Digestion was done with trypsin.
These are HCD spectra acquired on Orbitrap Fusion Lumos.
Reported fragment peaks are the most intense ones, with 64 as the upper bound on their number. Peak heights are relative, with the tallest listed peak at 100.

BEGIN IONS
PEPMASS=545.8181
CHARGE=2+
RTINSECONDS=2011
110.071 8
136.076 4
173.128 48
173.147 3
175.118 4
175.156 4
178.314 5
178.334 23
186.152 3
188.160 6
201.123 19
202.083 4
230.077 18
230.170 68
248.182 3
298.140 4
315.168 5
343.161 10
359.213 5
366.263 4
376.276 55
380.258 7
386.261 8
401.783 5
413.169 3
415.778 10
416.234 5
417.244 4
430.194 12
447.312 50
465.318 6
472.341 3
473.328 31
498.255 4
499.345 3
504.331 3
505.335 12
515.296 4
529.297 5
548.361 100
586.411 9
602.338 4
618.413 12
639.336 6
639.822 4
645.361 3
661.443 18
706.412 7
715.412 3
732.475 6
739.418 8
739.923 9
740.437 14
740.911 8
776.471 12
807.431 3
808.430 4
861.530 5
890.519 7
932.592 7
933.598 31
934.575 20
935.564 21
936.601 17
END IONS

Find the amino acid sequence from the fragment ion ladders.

Taking the precursor at m/z 545.8181 with its charge of 2+, we get a neutral mass of 1089.622 Da.

y series, C-terminal residue first, counted from water plus a proton (19.018):
y1 376.276: +357.258 = K(+229.16)
y2 447.312: +71.036 = A
y3 548.361: +101.049 = T
y4 661.443: +113.082 = L/I
y5 776.471: +115.028 = D
y6 890.519: +114.048 = N
Last y ion to MH+: 200.11 = perhaps L/I + S, or T + V (order unknown)

b series, N-terminal end first, starting from the mass of a proton (1.007):
b2 201.123: +200.116 = perhaps L/I + S, or T + V (order unknown)
b3 315.168: +114.045 = N
b4 430.194: +115.026 = D

These steps get as far as [gap 200.116]NDLTAK[+229.1629], leaving the gaps open. Any L could be I.

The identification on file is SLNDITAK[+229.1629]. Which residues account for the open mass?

SL accounts for the 200.116 gap (calc. 200.116).
Whole peptide: calculated 1089.623 Da, measured 1089.622.

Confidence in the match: high, 99%
Peak identities: a2 at 173.128 | b2 at 201.123 | int. ND-CO at 202.083 | int. ND at 230.077 | cleaved tag at 230.170 | b3-NH3 at 298.140 | b3 at 315.168 | int. LND at 343.161 | y1 at 376.276 | b4-NH3 at 413.169 | b4 at 430.194 | y2 at 447.312 | y3 at 548.361 | y4 at 661.443 | y5 at 776.471 | y6 at 890.519